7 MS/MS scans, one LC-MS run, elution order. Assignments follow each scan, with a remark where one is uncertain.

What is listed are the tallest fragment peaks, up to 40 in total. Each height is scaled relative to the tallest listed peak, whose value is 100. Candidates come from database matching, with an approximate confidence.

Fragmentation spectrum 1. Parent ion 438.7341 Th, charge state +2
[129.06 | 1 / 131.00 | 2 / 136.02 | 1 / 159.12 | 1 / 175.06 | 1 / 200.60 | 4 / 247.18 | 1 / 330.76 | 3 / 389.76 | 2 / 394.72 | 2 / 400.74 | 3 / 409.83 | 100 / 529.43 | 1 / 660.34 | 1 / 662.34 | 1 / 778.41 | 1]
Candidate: TGATRSQR (confidence 0.30)
Ion assignments: b4 at 330.76; a2 at 131.00

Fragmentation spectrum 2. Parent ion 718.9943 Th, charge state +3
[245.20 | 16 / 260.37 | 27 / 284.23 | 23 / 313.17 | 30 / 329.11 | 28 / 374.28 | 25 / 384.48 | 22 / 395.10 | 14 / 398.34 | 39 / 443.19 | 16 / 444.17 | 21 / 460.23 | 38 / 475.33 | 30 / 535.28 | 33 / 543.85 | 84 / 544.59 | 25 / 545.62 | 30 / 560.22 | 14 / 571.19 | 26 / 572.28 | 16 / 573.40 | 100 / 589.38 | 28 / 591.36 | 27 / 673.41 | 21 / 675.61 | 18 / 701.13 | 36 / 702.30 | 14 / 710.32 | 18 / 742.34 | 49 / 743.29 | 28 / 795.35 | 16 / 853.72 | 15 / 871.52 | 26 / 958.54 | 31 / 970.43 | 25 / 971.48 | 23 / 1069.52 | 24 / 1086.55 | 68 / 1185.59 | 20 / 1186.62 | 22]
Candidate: SPVSSHAEYQVVEGDGDGGHK (confidence 0.90)
Ion assignments: b10++ at 543.85; b10 at 1086.55; y8 at 742.34; y4 at 398.34; y11++ at 535.28; b9 at 958.54; y8 iso1 at 743.29; y9 at 871.52; y10 at 970.43; y11 at 1069.52; y2 or b3 at 284.23; b11 at 1185.59; b8 at 795.35

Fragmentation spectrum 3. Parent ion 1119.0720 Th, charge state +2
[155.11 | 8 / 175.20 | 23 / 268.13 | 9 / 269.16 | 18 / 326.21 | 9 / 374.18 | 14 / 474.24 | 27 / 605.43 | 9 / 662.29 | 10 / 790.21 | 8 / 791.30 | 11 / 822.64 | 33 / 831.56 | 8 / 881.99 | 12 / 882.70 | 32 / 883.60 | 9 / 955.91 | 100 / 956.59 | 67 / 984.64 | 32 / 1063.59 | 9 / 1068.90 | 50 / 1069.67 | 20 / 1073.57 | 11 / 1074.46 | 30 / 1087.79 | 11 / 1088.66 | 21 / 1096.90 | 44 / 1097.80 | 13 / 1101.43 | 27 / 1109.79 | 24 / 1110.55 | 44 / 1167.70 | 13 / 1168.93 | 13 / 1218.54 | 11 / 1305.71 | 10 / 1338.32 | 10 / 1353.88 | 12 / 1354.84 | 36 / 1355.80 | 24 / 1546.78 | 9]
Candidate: LPTLGTGSRGEGVEPQGPEAQR with an M+1 precursor (confidence 0.90)
Ion assignments: y10 at 1110.55; b14 at 1354.84; y8 at 882.70; precursor-H2O++ at 1109.79; b14 iso1 at 1355.80; y1 at 175.20; y3 at 374.18; y11 at 1167.70; y13 at 1353.88

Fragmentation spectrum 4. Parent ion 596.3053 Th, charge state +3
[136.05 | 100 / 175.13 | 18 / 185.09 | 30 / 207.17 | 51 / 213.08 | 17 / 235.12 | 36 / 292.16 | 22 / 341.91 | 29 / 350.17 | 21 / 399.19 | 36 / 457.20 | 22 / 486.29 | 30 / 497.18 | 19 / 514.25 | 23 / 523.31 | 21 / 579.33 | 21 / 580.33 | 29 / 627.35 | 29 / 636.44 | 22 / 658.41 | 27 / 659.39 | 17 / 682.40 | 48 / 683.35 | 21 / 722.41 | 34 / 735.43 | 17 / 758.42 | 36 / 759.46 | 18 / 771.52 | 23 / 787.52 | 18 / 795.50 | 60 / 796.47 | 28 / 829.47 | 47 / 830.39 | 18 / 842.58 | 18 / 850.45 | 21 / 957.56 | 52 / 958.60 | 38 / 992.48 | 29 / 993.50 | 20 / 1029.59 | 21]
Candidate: [+43.0058]-GRQTPVLYAMLDHSR (confidence 0.50)
Ion assignments: imm. Y at 136.05; b7 at 795.50; b6 at 682.40; y7 at 829.47; y3 at 399.19; y6 at 758.42; b4 at 486.29; b6++ at 341.91; y5 at 627.35; y8 at 992.48; b7 iso1 at 796.47; y4 at 514.25; b5++ at 292.16; b6 iso1 at 683.35; b9 at 1029.59; y8 iso1 at 993.50; y8++ or y4-NH3 at 497.18; y1 at 175.13; y6 iso1 at 759.46; y7 iso1 at 830.39

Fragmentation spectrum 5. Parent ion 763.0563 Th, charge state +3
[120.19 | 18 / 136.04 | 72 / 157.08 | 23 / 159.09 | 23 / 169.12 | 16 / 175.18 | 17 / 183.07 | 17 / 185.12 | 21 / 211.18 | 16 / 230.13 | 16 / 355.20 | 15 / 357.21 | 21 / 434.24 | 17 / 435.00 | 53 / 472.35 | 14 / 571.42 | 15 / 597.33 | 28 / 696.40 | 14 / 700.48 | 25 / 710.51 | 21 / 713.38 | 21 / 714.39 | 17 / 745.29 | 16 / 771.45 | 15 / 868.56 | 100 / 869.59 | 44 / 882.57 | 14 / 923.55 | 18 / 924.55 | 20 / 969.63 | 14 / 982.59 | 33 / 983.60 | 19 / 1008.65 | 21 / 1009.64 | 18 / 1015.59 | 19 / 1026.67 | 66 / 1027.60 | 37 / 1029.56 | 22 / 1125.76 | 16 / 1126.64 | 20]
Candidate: PVIENLSEFYINSAIYGETK (confidence 0.85)
Ion assignments: y8 at 868.56; imm. Y at 136.04; y8++ at 435.00; y8 iso1 at 869.59; y9 at 982.59; y5 at 597.33; b9 at 1029.56; y6 or b12++ at 710.51; y9 iso1 at 983.60; imm. F at 120.19; y4 at 434.24; a2 at 169.12; b8 at 882.57

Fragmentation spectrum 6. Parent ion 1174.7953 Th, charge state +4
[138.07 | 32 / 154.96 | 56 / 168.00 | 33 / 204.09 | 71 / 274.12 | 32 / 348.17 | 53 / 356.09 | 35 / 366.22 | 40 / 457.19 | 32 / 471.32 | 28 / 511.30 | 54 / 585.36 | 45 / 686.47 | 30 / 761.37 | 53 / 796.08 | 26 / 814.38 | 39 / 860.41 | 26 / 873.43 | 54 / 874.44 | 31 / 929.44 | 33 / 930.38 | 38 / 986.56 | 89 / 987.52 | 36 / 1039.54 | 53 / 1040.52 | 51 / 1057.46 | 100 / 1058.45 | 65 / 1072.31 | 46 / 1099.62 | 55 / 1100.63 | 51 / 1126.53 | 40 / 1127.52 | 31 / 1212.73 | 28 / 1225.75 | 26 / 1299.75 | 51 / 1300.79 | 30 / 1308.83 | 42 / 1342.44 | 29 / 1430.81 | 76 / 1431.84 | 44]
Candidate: PEETQTQDQPM[+15.9949]EEEEVETFAFQAEIAQLMSLIINTFYSNK with an M+1 precursor (confidence 0.65) / PEETQTQDQPM[+15.9949]EEEEVETFAFQ[+0.9840]AEIAQLMSLIINTFYSNK (confidence 0.05)
Ion assignments (first sequence): b9 at 1057.46; y8 at 986.56; y12 at 1430.81; b9 iso1 at 1058.45; y9 at 1099.62; y4 at 511.30; y7 at 873.43; y3 at 348.17; y11 at 1299.75; b5 at 585.36; y12 iso1 at 1431.84; b7 at 814.38; y8 iso1 at 987.52; b3 at 356.09; b8 at 929.44; b4 at 457.19; y7 iso1 at 874.44; y11 iso1 at 1300.79; b6 at 686.47; y10 at 1212.73

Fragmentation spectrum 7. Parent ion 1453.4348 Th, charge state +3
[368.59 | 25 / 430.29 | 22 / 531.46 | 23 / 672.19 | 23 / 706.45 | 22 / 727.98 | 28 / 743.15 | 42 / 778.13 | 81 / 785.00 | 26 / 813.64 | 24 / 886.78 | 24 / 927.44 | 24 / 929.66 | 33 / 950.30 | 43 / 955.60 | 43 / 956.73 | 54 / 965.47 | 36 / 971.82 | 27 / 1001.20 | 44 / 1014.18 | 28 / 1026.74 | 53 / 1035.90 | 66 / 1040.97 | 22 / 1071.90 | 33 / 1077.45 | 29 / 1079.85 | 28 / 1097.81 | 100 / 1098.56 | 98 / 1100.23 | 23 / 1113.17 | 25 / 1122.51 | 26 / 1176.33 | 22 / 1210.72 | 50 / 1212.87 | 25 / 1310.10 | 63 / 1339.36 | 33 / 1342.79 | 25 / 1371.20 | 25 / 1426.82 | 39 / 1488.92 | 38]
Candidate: TAEFQM[+15.9949]TFHLFIAAFVGAAATLVSLLTFMIAATYNFAVLK with an M+2 precursor (confidence 0.50)
Ion assignments: y10 at 1097.81; b19++ at 1035.90; y9 at 1026.74; y11 at 1210.72; y8 at 955.60; y13 at 1488.92; b15++ at 886.78; b6-H2O at 706.45; y4 at 430.29

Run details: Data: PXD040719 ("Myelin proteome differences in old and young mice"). The specimen is from Mus musculus. Sample conditions: strain: C57BL/6J; material: sciatic nerve myelin fraction (pooled nerves); extract: myelin isolated by sucrose gradient ultracentrifugation. Enzyme: trypsin. Instrument used: Orbitrap Fusion Lumos. Fragmentation used: HCD. Low-resolution MS/MS; allow 0.5 m/z on fragment masses.